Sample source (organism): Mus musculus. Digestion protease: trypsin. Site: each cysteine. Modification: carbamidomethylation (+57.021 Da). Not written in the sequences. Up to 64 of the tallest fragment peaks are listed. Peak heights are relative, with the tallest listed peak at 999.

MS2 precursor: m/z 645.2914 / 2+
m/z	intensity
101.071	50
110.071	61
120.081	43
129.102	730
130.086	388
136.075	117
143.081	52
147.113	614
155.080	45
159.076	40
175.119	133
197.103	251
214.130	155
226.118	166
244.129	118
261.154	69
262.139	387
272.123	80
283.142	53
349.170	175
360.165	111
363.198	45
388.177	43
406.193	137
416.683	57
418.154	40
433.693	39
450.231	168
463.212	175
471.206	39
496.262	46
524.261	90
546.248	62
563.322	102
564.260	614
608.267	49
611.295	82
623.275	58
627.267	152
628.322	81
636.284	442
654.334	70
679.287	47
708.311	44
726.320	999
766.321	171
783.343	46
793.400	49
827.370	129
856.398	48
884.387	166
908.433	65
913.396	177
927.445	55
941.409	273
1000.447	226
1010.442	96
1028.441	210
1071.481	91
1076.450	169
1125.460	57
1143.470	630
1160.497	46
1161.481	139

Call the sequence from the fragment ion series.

The neutral mass calculated from the precursor m/z 645.2914 and charge 2+ is 1288.568 Da.

y series read C-terminus first; origin at water plus a proton (19.018):
y1 147.113: +128.095 = K
y2 262.139: +115.026 = D
y3 349.170: +87.031 = S
y4 406.193: +57.023 = G
y5 463.212: +57.019 = G
y6 564.260: +101.048 = T
y7 679.287: +115.027 = D
y8 766.321: +87.034 = S
y9 913.396: +147.075 = F
y10 1076.450: +163.054 = Y
Remainder from the last y ion to MH+: 213.13 = maybe G + R, or N + V; order not shown

b ions in order from the N-terminus, measured from a proton (1.007):
b2 214.130: +213.123 = maybe G + R, or N + V; order not shown
b4 524.261: +310.131 = maybe F + Y; order not shown
b5 611.295: +87.034 = S
b6 726.320: +115.025 = D
b7 827.370: +101.050 = T
b8 884.387: +57.017 = G
b9 941.409: +57.022 = G
b10 1028.441: +87.032 = S
b11 1143.470: +115.029 = D
Last b ion to MH+ minus water: 128.09 = K

From these steps alone: <213.123>YFSDTGGSDK.

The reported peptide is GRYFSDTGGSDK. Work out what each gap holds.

213.123 = GR (calculated 213.123)
Peptide mass: 1288.568 Da (calculated).

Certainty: near certain, 99%
Assignments:
b(6) 726.320
y(1)-H2O 129.102
b(11) 1143.470
y(6) 564.260
y(1) 147.113
p-H2O 2+ 636.284
y(1)-NH3 130.086
y(2) 262.139
b(9) 941.409
b(2)-NH3 197.103
a(10) 1000.447
b(10) 1028.441
y(9) 913.396
y(3) 349.170
y(5) 463.212
y(8) 766.321
y(10) 1076.450
b(8) 884.387
b(2) 214.130
y(4) 406.193
b(7) 827.370
y(2)-H2O 244.129
Imm-Y 136.075
b(3)-NH3 360.165
b(4) 524.261
b(5) 611.295
y(6)-H2O 546.248
b(11)-H2O 1125.460
y(11)-NH3 2+ 608.267
a(8) 856.398
y(7) 679.287
a(4) 496.262
b(6)-H2O 708.311
Imm-F 120.081
internal TG 159.076
b(8)-H2O 2+ 433.693
b(9) 2+ 471.206